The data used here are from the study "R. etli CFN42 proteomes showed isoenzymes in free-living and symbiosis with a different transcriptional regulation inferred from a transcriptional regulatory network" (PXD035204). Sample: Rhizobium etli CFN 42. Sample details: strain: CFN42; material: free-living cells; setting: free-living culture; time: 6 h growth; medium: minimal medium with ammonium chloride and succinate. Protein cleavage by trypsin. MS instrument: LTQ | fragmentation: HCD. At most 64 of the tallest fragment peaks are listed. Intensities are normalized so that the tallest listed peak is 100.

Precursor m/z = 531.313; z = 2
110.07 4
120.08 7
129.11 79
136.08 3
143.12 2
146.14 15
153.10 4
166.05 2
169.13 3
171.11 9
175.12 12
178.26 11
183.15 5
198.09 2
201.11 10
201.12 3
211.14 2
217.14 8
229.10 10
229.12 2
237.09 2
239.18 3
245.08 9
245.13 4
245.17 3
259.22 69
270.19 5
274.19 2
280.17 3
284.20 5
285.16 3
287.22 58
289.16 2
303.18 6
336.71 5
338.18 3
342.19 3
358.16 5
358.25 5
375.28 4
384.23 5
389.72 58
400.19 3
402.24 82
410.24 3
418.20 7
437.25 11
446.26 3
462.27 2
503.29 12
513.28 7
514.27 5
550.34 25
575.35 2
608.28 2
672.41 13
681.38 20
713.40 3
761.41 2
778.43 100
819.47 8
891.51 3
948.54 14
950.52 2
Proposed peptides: {"LGLPMIYVR": 0.99}
Modified residues: none
Molecular formula: C50H84N12O11S
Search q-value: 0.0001
Protein: Orotate phosphoribosyltransferase (pyrE, Q2KCZ1)
Neutral mass: 1060.611 Da
Stretches of unproven order: none
Peak labels:
110.07 4 unknown
120.08 7 unknown
129.11 79 unknown
136.08 3 imm Y
143.12 2 a2
146.14 15 unknown
153.10 4 b2-18
166.05 2 unknown
169.13 3 unknown
171.11 9 b2
175.12 12 y1
178.26 11 unknown
183.15 5 unknown
198.09 2 unknown
201.11 10 unknown
201.12 3 unknown
211.14 2 unknown
217.14 8 unknown
229.10 10 unknown
229.12 2 unknown
237.09 2 unknown
239.18 3 unknown
245.08 9 unknown
245.13 4 unknown
245.17 3 unknown
259.22 69 unknown
270.19 5 unknown
274.19 2 y2
280.17 3 unknown
284.20 5 b3
285.16 3 unknown
287.22 58 unknown
289.16 2 unknown
303.18 6 unknown
336.71 5 unknown
338.18 3 unknown
342.19 3 int. LPM
358.16 5 unknown
358.25 5 unknown
375.28 4 unknown
384.23 5 unknown
389.72 58 y6(2+)
400.19 3 unknown
402.24 82 unknown
410.24 3 unknown
418.20 7 unknown
437.25 11 y3
446.26 3 y7(2+)
462.27 2 unknown
503.29 12 unknown
513.28 7 unknown
514.27 5 unknown
550.34 25 y4
575.35 2 unknown
608.28 2 unknown
672.41 13 unknown
681.38 20 y5
713.40 3 unknown
761.41 2 y6-17
778.43 100 y6
819.47 8 unknown
891.51 3 y7
948.54 14 y8
950.52 2 unknown
Further peaks fit a co-eluting peptide: IMFPILSSR [z=2] - b2 245.13, y4 462.27, y5 575.35, y6 672.41, y7 819.47, y8 950.52